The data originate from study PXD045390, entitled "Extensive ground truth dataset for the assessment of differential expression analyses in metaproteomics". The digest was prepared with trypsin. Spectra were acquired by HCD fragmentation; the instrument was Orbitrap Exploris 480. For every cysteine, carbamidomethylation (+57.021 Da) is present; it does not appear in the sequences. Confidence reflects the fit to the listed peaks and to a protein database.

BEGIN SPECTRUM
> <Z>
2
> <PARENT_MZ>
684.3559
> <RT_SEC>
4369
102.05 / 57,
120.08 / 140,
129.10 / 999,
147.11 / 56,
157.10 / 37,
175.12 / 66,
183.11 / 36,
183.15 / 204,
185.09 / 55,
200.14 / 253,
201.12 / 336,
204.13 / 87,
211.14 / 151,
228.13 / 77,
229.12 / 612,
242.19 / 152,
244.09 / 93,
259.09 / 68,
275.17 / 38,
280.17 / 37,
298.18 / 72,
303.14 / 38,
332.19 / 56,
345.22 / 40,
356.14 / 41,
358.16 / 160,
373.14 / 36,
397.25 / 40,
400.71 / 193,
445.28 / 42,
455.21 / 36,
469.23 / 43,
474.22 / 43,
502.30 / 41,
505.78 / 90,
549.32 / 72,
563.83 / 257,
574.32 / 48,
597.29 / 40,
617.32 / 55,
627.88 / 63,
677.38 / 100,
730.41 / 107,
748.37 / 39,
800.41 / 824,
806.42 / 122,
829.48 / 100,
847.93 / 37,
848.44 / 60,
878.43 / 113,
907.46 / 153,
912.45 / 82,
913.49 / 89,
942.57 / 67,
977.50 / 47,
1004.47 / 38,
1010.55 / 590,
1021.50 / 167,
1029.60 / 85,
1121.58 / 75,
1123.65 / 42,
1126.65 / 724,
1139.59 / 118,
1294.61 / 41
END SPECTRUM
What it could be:
#1 VEEPLPEELQGK: 99%
Formula: C60H98N14O22
Calculated mass: 1366.6980 Da
Error: -0.6 ppm
Bond coverage: 9 of 11
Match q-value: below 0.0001
Measured neutral mass: 1366.697 Da
Order not fixed by the main ion series: V1-E2, P6-E7
Labelled peaks: 102.05: immonium E, 129.10: y1-H2O, 147.11: y1, 201.12: a2, 204.13: y2, 229.12: b2, 332.19: y3, 356.14: int. EEP, 358.16: b3, 400.71: y7 2+, 445.28: y4, 455.21: b4, 469.23: int. EEPL, 505.78: y9 2+, 574.32: y5, 597.29: int. PEELQ, 800.41: y7, 1010.55: y9, 1121.58: y10-H2O, 1139.59: y10
Probably co-isolated: IKPSLVLDVAGQK (2+), giving 242.19: b2, 275.17: y2, 502.30: y5, 617.32: y6, 730.41: y7, 829.48: y8, 1029.60: y10, 1126.65: y11